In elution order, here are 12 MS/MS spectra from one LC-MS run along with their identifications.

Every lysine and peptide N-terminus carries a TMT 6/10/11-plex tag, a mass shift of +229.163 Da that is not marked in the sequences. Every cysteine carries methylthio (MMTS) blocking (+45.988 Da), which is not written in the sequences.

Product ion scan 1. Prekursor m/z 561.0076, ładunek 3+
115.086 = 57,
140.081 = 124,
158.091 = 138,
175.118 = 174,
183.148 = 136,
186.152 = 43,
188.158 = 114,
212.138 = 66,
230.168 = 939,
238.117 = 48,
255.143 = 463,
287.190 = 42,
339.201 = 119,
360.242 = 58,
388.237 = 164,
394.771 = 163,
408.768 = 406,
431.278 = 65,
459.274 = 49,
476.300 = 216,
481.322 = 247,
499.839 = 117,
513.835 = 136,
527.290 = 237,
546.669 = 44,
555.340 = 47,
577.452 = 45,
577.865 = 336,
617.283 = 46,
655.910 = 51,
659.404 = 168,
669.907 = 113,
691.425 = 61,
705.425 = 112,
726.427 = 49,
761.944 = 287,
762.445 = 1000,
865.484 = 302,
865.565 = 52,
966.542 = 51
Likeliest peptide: GTAKPLQPSAPR (confidence 0.99)
Calculated monoisotopic mass: 1680.0088 Da; Explained intensity: 54%; Species: Rattus norvegicus
Marked peaks: 158.091 -> y1-NH3; 175.118 -> y1; 230.168 -> intact tag; 255.143 -> y2-NH3; 287.190 -> b1; 339.201 -> internal PLQ; 360.242 -> a2; 388.237 -> b2; 408.768 -> b4^2+; 431.278 -> a3; 459.274 -> b3; 513.835 -> b6^2+; 527.290 -> y5; 577.865 -> b7^2+; 669.907 -> b9^2+; 705.425 -> b10^2+; 865.484 -> y8

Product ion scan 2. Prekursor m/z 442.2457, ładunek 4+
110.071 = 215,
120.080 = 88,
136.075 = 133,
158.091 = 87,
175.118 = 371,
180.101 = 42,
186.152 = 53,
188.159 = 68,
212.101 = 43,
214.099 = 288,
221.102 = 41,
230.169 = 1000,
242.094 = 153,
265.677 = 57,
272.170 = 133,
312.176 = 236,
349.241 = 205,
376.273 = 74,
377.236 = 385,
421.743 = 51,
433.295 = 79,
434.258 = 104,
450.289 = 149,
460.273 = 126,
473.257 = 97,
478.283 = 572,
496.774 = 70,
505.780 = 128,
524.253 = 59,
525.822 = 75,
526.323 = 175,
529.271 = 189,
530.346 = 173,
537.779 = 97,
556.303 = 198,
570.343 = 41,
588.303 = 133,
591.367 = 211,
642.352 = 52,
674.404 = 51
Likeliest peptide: FTLTEKM[Oxidation]EHR (confidence 0.99)
Calculated monoisotopic mass: 1764.9598 Da; Explained intensity: 71%; Species: Rattus norvegicus
Marked peaks: 110.071 -> imm. H; 120.080 -> imm. F; 158.091 -> y1-NH3; 175.118 -> y1; 230.169 -> intact tag; 312.176 -> y2; 349.241 -> a1; 377.236 -> b1; 450.289 -> a2; 460.273 -> b2-H2O; 473.257 -> y5^2+; 478.283 -> b2; 505.780 -> y6-CH4SO^2+; 524.253 -> y4-CH4SO; 529.271 -> y6-NH3^2+; 537.779 -> y6^2+; 556.303 -> y7-CH4SO^2+; 588.303 -> y7^2+; 591.367 -> b3; 674.404 -> b4-H2O

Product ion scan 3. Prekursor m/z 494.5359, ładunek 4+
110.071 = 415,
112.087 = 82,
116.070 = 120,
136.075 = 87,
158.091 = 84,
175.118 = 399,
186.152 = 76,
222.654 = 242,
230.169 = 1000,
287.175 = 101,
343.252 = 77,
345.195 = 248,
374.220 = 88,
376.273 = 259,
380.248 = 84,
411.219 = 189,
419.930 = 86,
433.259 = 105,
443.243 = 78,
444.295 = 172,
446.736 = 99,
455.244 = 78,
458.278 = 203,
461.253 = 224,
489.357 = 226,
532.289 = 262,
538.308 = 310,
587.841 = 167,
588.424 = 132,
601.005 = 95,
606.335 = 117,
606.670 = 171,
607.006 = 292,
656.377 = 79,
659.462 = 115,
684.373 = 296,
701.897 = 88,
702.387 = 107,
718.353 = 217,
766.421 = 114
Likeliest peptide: GSSAADKVVEEIRR (confidence 0.99)
Calculated monoisotopic mass: 1974.1264 Da; Explained intensity: 56%; Species: Rattus norvegicus
Marked peaks: 112.087 -> imm. R-NH3; 158.091 -> y1-NH3; 175.118 -> y1; 222.654 -> y3^2+; 230.169 -> intact tag; 287.175 -> y4^2+; 374.220 -> b2; 419.930 -> y8^3+; 433.259 -> a3; 443.243 -> b3-H2O; 461.253 -> b3; 532.289 -> b4; 538.308 -> b7^2+; 587.841 -> b8^2+; 601.005 -> b13^3+; 684.373 -> y5-H2O; 701.897 -> b10^2+; 702.387 -> y5; 718.353 -> b6; 766.421 -> b11^2+

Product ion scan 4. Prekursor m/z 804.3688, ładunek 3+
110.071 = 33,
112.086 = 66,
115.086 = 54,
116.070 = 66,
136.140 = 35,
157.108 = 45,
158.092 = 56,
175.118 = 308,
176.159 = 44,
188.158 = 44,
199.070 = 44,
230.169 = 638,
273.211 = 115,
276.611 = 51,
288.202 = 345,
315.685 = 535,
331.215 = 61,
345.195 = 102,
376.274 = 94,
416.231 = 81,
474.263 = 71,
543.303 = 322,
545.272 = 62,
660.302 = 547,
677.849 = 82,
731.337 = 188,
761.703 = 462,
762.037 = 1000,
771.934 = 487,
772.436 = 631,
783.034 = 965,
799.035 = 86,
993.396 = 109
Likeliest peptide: DAEDAM[Oxidation]DAM[Oxidation]DGAVLDGRELR (confidence 0.99)
Calculated monoisotopic mass: 2410.0943 Da; Explained intensity: 56%; Species: Mus musculus
Marked peaks: 112.086 -> imm. R-NH3; 157.108 -> y1-H2O; 158.092 -> y1-NH3; 175.118 -> y1; 230.169 -> intact tag; 288.202 -> y2; 315.685 -> y5^2+; 345.195 -> b1; 416.231 -> b2; 543.303 -> y10^2+; 545.272 -> b3; 660.302 -> b4; 731.337 -> b5; 783.034 -> prec-CH4SO^3+; 993.396 -> b7

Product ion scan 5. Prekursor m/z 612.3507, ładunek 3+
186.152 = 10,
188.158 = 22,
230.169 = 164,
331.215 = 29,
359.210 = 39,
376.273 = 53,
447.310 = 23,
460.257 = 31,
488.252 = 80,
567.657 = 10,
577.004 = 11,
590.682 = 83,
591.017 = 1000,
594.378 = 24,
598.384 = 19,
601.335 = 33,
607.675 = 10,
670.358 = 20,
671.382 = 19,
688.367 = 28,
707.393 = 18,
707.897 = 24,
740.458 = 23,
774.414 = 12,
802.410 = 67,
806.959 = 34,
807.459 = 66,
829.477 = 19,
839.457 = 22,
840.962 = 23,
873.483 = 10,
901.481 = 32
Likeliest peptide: EELSNVLAAM[Oxidation]RK (confidence 0.99)
Calculated monoisotopic mass: 1834.0388 Da; Explained intensity: 78%
Marked peaks: 230.169 -> intact tag; 331.215 -> a1; 359.210 -> b1; 376.273 -> y1; 460.257 -> a2; 488.252 -> b2; 591.017 -> prec-CH4SO^3+; 601.335 -> b3; 670.358 -> b4-H2O; 688.367 -> b4; 774.414 -> a5; 802.410 -> b5; 873.483 -> a6; 901.481 -> b6

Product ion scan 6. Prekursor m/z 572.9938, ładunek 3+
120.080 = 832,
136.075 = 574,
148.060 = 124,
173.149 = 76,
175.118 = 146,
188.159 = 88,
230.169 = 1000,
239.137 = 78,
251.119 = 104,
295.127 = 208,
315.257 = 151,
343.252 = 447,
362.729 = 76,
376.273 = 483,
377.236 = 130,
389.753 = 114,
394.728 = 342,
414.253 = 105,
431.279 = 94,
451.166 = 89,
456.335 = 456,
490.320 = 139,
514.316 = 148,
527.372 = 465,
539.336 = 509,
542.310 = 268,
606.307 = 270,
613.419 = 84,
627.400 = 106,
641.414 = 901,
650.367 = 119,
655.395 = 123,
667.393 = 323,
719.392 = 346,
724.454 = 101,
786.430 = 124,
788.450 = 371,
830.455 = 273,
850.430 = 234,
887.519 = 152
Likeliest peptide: LLANM[Oxidation]VYQYK (confidence 0.99)
Calculated monoisotopic mass: 1715.9686 Da; Explained intensity: 59%
Marked peaks: 136.075 -> imm. Y; 230.169 -> intact tag; 315.257 -> a1; 343.252 -> b1; 376.273 -> y1; 456.335 -> b2; 527.372 -> b3; 539.336 -> y2; 613.419 -> a4; 641.414 -> b4; 650.367 -> y3-NH3; 667.393 -> y3; 724.454 -> b5-CH4SO; 788.450 -> b5; 830.455 -> y4; 887.519 -> b6

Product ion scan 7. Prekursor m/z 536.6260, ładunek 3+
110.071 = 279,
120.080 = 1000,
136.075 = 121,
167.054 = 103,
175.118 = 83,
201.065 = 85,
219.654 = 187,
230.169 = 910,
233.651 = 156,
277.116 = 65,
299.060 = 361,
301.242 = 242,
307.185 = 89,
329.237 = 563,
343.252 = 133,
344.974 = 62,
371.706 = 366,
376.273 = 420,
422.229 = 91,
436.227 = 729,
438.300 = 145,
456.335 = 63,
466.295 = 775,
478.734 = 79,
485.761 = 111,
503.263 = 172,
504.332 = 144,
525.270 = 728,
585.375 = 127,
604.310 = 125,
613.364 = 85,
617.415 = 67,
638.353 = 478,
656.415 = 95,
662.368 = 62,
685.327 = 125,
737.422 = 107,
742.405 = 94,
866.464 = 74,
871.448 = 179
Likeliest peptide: VHFEEVLCK (confidence 0.99)
Calculated monoisotopic mass: 1606.8617 Da; Explained intensity: 77%; Species: Rattus norvegicus
Marked peaks: 110.071 -> imm. H; 120.080 -> imm. F; 230.169 -> intact tag; 233.651 -> b2^2+; 277.116 -> internal FE; 301.242 -> a1; 307.185 -> b3^2+; 329.237 -> b1; 371.706 -> b4^2+; 376.273 -> y1; 436.227 -> b5^2+; 438.300 -> a2; 466.295 -> b2; 485.761 -> b6^2+; 525.270 -> y2; 613.364 -> b3; 638.353 -> y3; 737.422 -> y4; 742.405 -> b4; 866.464 -> y5; 871.448 -> b5

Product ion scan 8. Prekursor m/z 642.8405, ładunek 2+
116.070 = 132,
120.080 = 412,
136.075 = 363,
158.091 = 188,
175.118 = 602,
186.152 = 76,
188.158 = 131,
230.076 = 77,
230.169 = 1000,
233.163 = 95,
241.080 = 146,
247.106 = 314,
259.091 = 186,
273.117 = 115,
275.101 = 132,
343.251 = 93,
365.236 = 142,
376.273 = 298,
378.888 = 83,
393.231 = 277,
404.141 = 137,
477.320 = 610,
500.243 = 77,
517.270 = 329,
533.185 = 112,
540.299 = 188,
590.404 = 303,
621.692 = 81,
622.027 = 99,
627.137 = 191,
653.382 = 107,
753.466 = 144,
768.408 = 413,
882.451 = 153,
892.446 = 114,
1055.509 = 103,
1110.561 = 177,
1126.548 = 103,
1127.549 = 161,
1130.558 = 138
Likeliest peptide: YFLDNLDR (confidence 0.99)
Calculated monoisotopic mass: 1283.6713 Da; Explained intensity: 55%
Marked peaks: 120.080 -> imm. F; 136.075 -> imm. Y; 158.091 -> y1-NH3; 175.118 -> y1; 230.076 -> internal DN; 230.169 -> intact tag; 273.117 -> y2-NH3; 365.236 -> a1; 393.231 -> b1; 500.243 -> y4-NH3; 517.270 -> y4; 540.299 -> b2; 653.382 -> b3; 768.408 -> b4; 882.451 -> b5; 892.446 -> y7; 1110.561 -> b7

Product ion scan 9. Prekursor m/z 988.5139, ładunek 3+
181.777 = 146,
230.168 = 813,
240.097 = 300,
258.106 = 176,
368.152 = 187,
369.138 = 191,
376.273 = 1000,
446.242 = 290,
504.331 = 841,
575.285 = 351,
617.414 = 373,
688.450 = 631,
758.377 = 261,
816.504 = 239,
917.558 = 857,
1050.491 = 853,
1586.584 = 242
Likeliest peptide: SEEM[Oxidation]QTVQQEQILQETQALQK (confidence 0.90)
Calculated monoisotopic mass: 2962.5323 Da; Explained intensity: 87%
Marked peaks: 230.168 -> intact tag; 240.097 -> internal QE-H2O; 258.106 -> internal QE; 376.273 -> y1; 446.242 -> b2; 504.331 -> y2; 575.285 -> b3; 617.414 -> y3; 688.450 -> y4; 816.504 -> y5; 917.558 -> y6; 1050.491 -> b7

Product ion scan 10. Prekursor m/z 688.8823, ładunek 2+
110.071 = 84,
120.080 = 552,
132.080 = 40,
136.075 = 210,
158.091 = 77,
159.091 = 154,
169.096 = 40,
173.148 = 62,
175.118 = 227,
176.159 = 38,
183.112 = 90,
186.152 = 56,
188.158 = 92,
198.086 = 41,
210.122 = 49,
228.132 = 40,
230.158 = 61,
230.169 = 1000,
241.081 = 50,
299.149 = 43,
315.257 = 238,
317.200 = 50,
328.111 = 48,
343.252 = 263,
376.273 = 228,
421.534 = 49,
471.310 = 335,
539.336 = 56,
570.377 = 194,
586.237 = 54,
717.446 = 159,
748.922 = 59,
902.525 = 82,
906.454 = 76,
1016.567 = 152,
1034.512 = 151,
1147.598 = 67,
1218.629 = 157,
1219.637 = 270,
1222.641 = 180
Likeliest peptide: LQVFANNWR (confidence 0.99)
Calculated monoisotopic mass: 1375.7564 Da; Explained intensity: 63%; Species: Rattus norvegicus
Marked peaks: 120.080 -> imm. F; 158.091 -> y1-NH3; 159.091 -> imm. W; 175.118 -> y1; 228.132 -> internal QV; 230.169 -> intact tag; 315.257 -> a1; 343.252 -> b1; 471.310 -> b2; 570.377 -> b3; 717.446 -> b4; 902.525 -> b6; 906.454 -> y7; 1016.567 -> b7; 1034.512 -> y8

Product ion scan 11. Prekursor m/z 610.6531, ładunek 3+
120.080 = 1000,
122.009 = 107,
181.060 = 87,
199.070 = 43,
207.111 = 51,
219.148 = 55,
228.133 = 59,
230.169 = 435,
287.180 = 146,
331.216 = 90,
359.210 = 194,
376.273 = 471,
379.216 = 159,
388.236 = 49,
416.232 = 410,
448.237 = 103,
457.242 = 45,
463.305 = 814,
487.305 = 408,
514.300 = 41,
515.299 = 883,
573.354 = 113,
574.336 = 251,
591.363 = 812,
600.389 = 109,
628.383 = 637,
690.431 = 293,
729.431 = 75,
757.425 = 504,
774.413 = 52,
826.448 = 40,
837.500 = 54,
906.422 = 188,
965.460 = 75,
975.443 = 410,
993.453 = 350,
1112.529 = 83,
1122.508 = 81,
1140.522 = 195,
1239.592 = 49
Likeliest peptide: EGVIECSFVQSK (confidence 0.99)
Calculated monoisotopic mass: 1828.9469 Da; Explained intensity: 92%
Marked peaks: 120.080 -> imm. F; 228.133 -> internal VQ; 230.169 -> intact tag; 287.180 -> y3-H2O^2+; 331.216 -> a1; 359.210 -> b1; 376.273 -> y1; 388.236 -> a2; 416.232 -> b2; 463.305 -> y2; 487.305 -> a3; 515.299 -> b3; 573.354 -> y3-H2O; 574.336 -> y3-NH3; 591.363 -> y3; 600.389 -> a4; 628.383 -> b4; 690.431 -> y4; 729.431 -> a5; 757.425 -> b5; 837.500 -> y5; 906.422 -> b6; 965.460 -> a7; 975.443 -> b7-H2O; 993.453 -> b7; 1112.529 -> a8; 1122.508 -> b8-H2O; 1140.522 -> b8; 1239.592 -> b9

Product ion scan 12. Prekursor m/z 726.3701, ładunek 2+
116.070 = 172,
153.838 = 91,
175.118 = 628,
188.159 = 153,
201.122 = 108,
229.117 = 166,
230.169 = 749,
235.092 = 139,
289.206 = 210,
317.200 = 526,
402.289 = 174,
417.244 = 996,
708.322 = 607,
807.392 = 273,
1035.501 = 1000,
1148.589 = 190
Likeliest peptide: SICEVLDLER (confidence 0.99)
Calculated monoisotopic mass: 1450.7363 Da; Explained intensity: 91%
Marked peaks: 175.118 -> y1; 201.122 -> internal EV-CO; 229.117 -> internal EV; 230.169 -> intact tag; 289.206 -> a1; 317.200 -> b1; 402.289 -> a2; 417.244 -> y3; 708.322 -> b4; 807.392 -> b5; 1035.501 -> b7; 1148.589 -> b8

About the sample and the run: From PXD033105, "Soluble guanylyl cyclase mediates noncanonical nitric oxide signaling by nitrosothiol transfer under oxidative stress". Organisms in this study: Mus musculus and Rattus norvegicus. Proteins digested with trypsin, TMT 10-plex labelled, pooled, high-pH RP fractionated; biotinylated (formerly S-nitrosated) peptides enriched by avidin affinity; nano-LC C18 on Orbitrap, data-dependent CID MS/MS. The enzyme used for digestion was trypsin. Tandem mass spectra were obtained on Q Exactive HF.